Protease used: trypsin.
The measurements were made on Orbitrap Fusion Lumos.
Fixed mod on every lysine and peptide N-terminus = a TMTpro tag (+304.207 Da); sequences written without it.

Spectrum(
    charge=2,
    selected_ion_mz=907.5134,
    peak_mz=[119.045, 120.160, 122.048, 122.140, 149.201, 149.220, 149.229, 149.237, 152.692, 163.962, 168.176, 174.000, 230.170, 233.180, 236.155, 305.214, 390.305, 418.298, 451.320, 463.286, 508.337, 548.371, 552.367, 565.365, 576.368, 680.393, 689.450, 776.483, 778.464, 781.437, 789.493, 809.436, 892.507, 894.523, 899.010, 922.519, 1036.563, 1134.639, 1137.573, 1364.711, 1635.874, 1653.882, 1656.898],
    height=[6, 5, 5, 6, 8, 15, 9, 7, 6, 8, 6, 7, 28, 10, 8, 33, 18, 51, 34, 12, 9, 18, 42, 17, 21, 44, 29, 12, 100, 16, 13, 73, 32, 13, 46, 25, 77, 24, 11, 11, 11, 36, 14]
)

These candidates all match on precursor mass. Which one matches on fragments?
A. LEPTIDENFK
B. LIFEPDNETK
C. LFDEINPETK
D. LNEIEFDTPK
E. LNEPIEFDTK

The answer is LFDEINPETK, option C.

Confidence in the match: 99%
Interpreted peaks:
- 305.214: intact tag
- 390.305: a1
- 418.298: b1
- 451.320: y1
- 552.367: y2
- 565.365: b2
- 680.393: b3
- 778.464: y4
- 781.437: a4
- 809.436: b4
- 892.507: y5
- 894.523: a5
- 922.519: b5
- 1036.563: b6
- 1134.639: y7